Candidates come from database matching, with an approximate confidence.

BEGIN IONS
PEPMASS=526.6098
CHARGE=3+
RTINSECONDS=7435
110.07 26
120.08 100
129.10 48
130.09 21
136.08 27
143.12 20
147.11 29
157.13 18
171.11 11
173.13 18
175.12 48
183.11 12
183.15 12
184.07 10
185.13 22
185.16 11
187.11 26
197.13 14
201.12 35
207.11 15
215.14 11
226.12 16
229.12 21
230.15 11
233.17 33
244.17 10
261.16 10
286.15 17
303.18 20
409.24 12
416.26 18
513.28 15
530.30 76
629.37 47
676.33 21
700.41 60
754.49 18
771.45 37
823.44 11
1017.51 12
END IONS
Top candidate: LFGGSVDMAAVNIQR
Certainty: very high, 99%
Modified residues: none; Molecular formula: C68H112N20O21S; Share of listed intensity explained: 57%; Source protein: Peroxidase skpo-1 (skpo-1, Q20616); Location: 490-504
Peak labels:
imm F: 120.08
AV-CO internal: 143.12
AV internal: 171.11
y1: 175.12
SV internal: 187.11
a2: 233.17
b2: 261.16
y2-NH3: 286.15
y2: 303.18
y3: 416.26
y4-NH3: 513.28
y4: 530.30
y5: 629.37
b7: 676.33
y6: 700.41
y7: 771.45
y9: 1017.51

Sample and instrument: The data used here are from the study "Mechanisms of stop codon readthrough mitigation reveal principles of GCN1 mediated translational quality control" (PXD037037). Species in the dataset: Caenorhabditis elegans and Homo sapiens. The proteins were cleaved with trypsin. Instrument = Q Exactive HF; fragmentation = HCD.